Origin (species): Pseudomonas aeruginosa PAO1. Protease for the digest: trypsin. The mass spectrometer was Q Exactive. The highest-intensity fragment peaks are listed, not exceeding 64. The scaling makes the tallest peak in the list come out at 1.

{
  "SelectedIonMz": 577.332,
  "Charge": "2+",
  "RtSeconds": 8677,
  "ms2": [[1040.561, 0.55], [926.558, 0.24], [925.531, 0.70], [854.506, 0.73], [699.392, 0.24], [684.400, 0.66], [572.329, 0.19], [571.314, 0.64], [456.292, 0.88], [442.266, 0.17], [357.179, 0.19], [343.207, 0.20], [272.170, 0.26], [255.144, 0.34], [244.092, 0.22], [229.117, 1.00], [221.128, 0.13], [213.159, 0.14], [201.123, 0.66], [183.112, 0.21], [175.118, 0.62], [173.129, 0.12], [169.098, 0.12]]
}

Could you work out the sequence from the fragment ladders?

At charge 2+, a precursor m/z of 577.332 gives a neutral mass of 1152.649 Da.

Take water plus a proton (19.018) as the start and read the y series from the C-terminus:
y1 175.118: +156.100 = R
y2 272.170: +97.052 = P
y3 343.207: +71.037 = A
y4 456.292: +113.085 = L/I
y5 571.314: +115.022 = D
y6 684.400: +113.086 = L/I
y8 854.506: +170.106 = a gap that could be A + V, or G + L/I
y9 925.531: +71.025 = A
y10 1040.561: +115.030 = D
What remains between the final y ion and the whole peptide (MH+)? 113.10 = L/I

In the b series, reading runs from the N-terminus and begins at a proton (1.007):
b2 229.117: +228.110 = a gap that could be D + L/I, or E + V, or M + P
b ion 357.179: +128.062 = a gap that could be Q, or A + G

Between the cleavages of b 357.179 and y 854.506, by the precursor mass: 57.02 = G
Between the cleavages of b 357.179 and y 684.400, by the precursor mass: 113.09 = L/I

Result: LDAGLLDLAPR, 1152.650 Da (calculated). Note that the steps do not separate L from I.

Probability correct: 99%
What each peak is: b2 = 229.117, y4 = 456.292, y8 = 854.506, y9 = 925.531, a2 = 201.123, y6 = 684.400, y5 = 571.314, y1 = 175.118, y10 = 1040.561, y2-NH3 = 255.144, y2 = 272.170, internal DAG = 244.092, y3 = 343.207, b4 = 357.179, internal AP = 169.098